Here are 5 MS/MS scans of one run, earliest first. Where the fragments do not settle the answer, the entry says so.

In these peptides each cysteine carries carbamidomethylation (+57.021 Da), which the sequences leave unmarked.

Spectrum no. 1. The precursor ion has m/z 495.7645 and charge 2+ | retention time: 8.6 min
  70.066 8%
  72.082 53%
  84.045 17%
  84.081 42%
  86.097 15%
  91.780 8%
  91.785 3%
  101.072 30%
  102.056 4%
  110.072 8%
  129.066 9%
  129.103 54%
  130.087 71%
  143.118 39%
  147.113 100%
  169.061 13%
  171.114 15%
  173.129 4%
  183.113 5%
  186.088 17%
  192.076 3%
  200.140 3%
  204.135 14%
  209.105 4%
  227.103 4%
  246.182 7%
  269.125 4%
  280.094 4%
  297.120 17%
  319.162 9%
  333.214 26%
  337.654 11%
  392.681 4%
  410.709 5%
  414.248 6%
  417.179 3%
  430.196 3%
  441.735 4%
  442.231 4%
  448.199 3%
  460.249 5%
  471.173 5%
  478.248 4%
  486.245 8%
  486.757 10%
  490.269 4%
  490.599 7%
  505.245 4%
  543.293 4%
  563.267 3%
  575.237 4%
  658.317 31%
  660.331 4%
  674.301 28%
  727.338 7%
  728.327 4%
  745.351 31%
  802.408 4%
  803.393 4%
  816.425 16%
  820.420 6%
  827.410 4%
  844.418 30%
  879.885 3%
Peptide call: AVSREDSVK, very strong, 99%
Matched peaks:
ion	m/z
V immonium	72.082
E-H2O immonium	84.045
K-NH3 immonium	84.081
E immonium	102.056
y1-H2O	129.103
y1-NH3	130.087
a2	143.118
y1	147.113
b2	171.114
y2	246.182
y3	333.214
y7²⁺	410.709
b4	414.248
y8²⁺	460.249
parent-H2O²⁺	486.757
b5	543.293
b6	658.317
b7-H2O	727.338
b7-NH3	728.327
b7	745.351
y7-H2O	802.408
y7-NH3	803.393
a8	816.425
y7	820.420
b8	844.418

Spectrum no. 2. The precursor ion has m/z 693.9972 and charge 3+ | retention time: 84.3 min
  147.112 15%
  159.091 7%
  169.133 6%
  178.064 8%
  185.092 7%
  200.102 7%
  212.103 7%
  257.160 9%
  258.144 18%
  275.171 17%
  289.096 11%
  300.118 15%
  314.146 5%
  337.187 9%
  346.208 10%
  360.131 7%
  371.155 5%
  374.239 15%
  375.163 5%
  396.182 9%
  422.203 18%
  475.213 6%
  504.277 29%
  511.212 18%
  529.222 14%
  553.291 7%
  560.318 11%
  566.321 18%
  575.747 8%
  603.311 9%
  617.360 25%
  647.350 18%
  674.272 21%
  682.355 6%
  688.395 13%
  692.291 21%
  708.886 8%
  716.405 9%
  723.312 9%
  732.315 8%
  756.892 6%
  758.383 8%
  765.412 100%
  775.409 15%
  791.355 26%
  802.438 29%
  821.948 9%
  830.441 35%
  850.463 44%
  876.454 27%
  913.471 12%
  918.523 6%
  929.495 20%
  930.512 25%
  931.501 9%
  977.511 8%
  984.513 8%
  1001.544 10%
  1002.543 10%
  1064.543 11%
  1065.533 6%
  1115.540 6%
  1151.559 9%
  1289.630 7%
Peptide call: PSDAGTYVCQAQNALGTAQK, very strong, 99%
Matched peaks:
ion	m/z
y1	147.112
b2	185.092
y2-H2O	257.160
y2-NH3	258.144
y2	275.171
b3	300.118
int AQN	314.146
y3	346.208
int CQA	360.131
b4	371.155
y5	504.277
b6-H2O	511.212
b6	529.222
y6	617.360
b7-H2O	674.272
y7	688.395
b7	692.291
b8	791.355
y8	802.438
y9-NH3	913.471
y10-NH3	984.513
y10	1001.544
y10+i	1002.543
y12	1289.630

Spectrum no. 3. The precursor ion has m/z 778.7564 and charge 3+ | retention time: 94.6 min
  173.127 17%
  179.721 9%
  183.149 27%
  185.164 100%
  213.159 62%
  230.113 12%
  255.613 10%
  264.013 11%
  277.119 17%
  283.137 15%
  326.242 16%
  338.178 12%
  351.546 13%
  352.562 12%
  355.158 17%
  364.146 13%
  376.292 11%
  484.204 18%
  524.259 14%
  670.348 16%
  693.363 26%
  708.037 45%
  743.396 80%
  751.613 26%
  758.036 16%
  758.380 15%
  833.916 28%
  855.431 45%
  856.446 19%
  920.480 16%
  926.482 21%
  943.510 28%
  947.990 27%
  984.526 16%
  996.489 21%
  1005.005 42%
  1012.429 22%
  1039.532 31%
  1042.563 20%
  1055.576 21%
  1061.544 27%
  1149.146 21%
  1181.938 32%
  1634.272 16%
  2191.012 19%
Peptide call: LVINGKPITIFQERDPTNIK and a potassium ion in place of a proton (+37.956 Da), position not fixed by the fragments, weak, 40%; something else, weak, 60%
Matched peaks:
ion	m/z
a2	185.164
b2	213.159
b3	326.242
y6-NH3	670.348
y18³⁺	708.037
y14²⁺	855.431
y16²⁺	947.990
y17-NH3²⁺	996.489
y17²⁺	1005.005
y18²⁺	1061.544

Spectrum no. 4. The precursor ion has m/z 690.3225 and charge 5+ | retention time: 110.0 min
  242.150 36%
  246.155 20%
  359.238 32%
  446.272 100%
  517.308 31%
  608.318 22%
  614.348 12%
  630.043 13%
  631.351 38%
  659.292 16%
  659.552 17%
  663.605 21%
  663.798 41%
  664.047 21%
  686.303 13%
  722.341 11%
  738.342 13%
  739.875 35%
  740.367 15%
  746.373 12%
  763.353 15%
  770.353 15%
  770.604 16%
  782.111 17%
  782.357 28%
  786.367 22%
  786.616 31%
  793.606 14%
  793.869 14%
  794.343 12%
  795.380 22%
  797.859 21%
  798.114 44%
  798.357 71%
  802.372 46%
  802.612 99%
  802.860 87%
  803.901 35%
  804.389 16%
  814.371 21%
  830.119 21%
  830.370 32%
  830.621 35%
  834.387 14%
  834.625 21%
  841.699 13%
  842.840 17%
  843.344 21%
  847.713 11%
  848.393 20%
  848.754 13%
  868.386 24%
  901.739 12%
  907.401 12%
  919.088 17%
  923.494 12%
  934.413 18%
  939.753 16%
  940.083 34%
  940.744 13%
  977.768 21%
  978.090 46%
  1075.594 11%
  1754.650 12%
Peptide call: LQEEM(+15.99)LQREEAESTLQSFRQDVDNASLAR, carrying a potassium ion in place of a proton (+37.956 Da) at an undetermined site, weak, 40%; something else, weak, 60%
Matched peaks:
ion	m/z
b2	242.150
y2	246.155
y3	359.238
y4	446.272
y5	517.308
y6	631.351
y13²⁺	739.875
y7	746.373
y14-NH3²⁺	795.380
y14²⁺	803.901
b21³⁺	868.386
b23³⁺	939.753
b23³⁺+i	940.083
b24³⁺	977.768

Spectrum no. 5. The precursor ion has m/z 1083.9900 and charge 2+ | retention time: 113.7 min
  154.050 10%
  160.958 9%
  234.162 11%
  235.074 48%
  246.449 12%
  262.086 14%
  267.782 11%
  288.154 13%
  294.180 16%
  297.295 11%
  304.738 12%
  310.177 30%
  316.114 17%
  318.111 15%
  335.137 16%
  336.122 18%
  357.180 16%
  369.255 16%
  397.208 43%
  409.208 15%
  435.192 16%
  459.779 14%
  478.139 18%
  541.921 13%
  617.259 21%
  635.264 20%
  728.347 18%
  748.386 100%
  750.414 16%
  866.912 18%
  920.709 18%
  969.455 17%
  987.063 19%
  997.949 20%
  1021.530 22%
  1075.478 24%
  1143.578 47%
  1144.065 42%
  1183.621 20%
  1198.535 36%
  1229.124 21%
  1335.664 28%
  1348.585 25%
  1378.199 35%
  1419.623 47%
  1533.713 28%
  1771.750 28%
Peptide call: TAFDEAIAELDTLNEDSYK + a sodium ion in place of a proton (+21.982 Da) (site open), weak, 40%; something else, weak, 60%
Matched peaks:
ion	m/z
y2	310.177
int DEA	316.114
int LNE	357.180
y3	397.208
b4	435.192
b6-H2O	617.259
b6	635.264
y15²⁺	866.912
y8	969.455
y17²⁺	997.949
parent-NH3²⁺	1075.478
b11	1198.535
y11	1348.585
y12	1419.623

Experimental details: In terms of species, the sample is from Mus musculus. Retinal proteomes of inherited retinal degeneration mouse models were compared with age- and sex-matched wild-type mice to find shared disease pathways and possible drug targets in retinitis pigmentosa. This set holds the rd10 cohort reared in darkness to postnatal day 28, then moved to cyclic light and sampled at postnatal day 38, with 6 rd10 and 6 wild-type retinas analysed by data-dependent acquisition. Cleavage enzyme: trypsin. Which instrument and fragmentation? Q Exactive and HCD.